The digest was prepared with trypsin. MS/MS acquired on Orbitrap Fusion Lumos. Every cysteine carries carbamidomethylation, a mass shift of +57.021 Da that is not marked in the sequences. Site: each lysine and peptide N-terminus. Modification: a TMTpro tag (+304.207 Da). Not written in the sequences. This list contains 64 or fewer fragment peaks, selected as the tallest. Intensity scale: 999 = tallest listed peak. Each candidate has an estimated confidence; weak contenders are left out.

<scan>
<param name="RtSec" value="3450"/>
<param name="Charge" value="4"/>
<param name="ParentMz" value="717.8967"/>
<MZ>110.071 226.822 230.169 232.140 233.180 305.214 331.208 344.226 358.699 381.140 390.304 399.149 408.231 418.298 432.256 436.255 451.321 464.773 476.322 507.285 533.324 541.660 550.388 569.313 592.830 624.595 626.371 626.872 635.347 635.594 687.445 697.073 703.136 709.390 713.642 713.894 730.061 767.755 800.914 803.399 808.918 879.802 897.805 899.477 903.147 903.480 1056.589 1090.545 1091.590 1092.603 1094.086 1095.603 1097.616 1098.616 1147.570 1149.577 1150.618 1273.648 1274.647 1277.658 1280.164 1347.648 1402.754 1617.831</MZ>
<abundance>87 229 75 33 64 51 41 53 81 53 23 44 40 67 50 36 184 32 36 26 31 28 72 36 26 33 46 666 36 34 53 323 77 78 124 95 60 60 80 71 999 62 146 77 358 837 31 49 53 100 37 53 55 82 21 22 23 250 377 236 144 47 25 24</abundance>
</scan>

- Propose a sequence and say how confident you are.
  1. ITKGEDLREQGYMGLHTVGR, 0.99

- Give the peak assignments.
  y14++: 808.918
b6++: 626.872
precursor-NH3++++: 713.642
precursor-NH3++++ 13C: 713.894
H immonium: 110.071
b1: 418.298
tag ion: 305.214
y4: 432.256
y10: 1090.545
y12: 1347.648
y3: 331.208
b14++: 1094.086
y5: 569.313
b3++: 476.322
y2: 232.140
a1: 390.304
b15++: 1150.618